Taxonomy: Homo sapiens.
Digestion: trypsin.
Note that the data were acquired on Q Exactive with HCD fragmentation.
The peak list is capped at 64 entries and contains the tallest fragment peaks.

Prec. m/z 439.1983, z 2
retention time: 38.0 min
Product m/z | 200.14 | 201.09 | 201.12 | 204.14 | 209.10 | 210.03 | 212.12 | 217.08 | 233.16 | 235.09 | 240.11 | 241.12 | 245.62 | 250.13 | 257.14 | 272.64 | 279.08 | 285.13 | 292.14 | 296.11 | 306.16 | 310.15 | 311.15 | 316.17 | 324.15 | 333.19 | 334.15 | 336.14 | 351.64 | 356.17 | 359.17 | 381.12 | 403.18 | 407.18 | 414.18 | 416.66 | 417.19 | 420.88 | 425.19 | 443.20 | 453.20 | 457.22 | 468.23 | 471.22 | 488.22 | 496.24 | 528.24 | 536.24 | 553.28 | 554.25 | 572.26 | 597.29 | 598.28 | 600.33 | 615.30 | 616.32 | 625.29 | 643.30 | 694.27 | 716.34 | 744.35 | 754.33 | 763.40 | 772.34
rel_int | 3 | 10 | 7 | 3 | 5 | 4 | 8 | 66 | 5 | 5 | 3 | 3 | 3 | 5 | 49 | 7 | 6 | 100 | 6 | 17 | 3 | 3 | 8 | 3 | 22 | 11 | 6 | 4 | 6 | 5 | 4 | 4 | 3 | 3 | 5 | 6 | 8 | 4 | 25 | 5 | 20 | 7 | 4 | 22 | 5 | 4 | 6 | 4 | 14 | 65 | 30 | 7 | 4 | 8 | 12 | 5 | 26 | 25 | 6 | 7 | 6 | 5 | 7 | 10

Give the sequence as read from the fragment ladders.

Charge 2+ and m/z 439.1983 put the neutral mass of the precursor at 876.382 Da.

b-ion series, N-terminus onward, starting at 1.007 (a proton):
b2 285.13: +284.12 = a gap (could be F + H, in either order)
b3 471.22: +186.09 = W
b4 572.26: +101.04 = T
b5 643.30: +71.04 = A
b6 772.34: +129.04 = E
The whole peptide (MH+ - H2O) lies 87.04 above the last b ion, matching S

The steps fix <gap 284.12>WTAES, where a mass stands for residues that they leave open.

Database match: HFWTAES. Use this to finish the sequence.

Gap 284.12 -> HF (284.127)
Whole peptide: calculated 876.377 Da, measured 876.382.

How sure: 98%
Peak annotations: 201.09 internal-AE; 217.08 y2-H2O; 235.09 y2; 257.14 a2; 285.13 b2; 306.16 internal-FW-CO; 334.15 internal-FW; 359.17 internal-WTA; 407.18 y4; 453.20 b3-H2O; 471.22 b3; 554.25 b4-H2O; 572.26 b4; 615.30 a5; 625.29 b5-H2O; 643.30 b5; 744.35 a6; 754.33 b6-H2O; 772.34 b6